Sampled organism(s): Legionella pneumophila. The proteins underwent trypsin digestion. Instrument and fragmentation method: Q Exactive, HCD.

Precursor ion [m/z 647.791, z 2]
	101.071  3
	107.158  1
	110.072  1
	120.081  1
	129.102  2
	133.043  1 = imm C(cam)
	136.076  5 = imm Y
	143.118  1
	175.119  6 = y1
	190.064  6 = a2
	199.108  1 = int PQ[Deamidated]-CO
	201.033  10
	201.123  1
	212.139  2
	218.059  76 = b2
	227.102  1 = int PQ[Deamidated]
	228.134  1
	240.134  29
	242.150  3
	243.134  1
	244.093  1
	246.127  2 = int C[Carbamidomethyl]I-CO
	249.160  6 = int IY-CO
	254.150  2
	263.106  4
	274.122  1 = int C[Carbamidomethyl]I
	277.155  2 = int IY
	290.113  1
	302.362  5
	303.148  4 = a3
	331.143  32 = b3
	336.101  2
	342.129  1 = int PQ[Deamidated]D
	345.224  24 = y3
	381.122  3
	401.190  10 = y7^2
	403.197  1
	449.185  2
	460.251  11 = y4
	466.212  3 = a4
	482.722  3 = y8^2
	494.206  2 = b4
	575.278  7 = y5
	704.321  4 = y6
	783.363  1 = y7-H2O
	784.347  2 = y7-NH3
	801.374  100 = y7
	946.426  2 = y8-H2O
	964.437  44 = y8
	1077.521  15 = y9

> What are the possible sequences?
GC[Carbamidomethyl]IYPQ[Deamidated]DDGIR (firm, 99%)

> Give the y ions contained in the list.
y1, y3, y4, y5, y6, y7, y8 and y9.